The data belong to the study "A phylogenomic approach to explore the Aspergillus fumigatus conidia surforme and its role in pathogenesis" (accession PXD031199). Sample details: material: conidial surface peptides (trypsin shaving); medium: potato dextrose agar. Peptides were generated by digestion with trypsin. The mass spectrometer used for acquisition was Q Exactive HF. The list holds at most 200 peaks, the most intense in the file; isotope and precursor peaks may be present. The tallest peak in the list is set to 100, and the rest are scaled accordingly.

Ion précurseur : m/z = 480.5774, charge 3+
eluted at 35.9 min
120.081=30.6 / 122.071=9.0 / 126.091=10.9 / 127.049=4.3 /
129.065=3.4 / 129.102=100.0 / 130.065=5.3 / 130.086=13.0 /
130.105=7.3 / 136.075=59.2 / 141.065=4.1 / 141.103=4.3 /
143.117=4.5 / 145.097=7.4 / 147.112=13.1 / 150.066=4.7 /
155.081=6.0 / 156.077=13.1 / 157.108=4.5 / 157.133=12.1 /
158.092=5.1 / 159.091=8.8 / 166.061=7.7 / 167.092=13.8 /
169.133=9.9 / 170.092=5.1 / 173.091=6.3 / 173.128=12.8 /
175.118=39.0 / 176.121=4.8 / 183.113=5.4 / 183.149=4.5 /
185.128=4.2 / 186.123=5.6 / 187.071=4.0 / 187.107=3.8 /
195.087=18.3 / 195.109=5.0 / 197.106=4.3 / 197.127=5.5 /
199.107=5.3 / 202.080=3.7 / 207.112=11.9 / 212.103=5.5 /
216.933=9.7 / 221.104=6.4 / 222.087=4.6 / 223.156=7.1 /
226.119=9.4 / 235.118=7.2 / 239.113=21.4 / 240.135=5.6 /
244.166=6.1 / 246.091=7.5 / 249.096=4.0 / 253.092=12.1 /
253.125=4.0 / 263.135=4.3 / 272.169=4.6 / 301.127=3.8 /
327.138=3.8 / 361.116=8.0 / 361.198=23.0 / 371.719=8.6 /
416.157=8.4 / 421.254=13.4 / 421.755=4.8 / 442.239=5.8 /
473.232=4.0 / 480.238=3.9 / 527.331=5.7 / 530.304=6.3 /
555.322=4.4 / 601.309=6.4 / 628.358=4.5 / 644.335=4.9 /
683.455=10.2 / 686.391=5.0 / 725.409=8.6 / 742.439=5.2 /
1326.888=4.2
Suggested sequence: THNMDVPNVTRR
Reliability: favoured, 80%
Measured neutral mass: 1438.710 Da
Annotation: y1+ (175.118), y6+ (742.439), y6++ (371.719), y7++ (421.254), y10++ (601.309), b2+ (239.113), y1-H2O+ (157.108), y1-NH3+ (158.092), y5-NH3+ (628.358), y6-NH3+ (725.409), b2-H2O+ (221.104), y1+ 13C (176.121), y7++ 13C (421.755)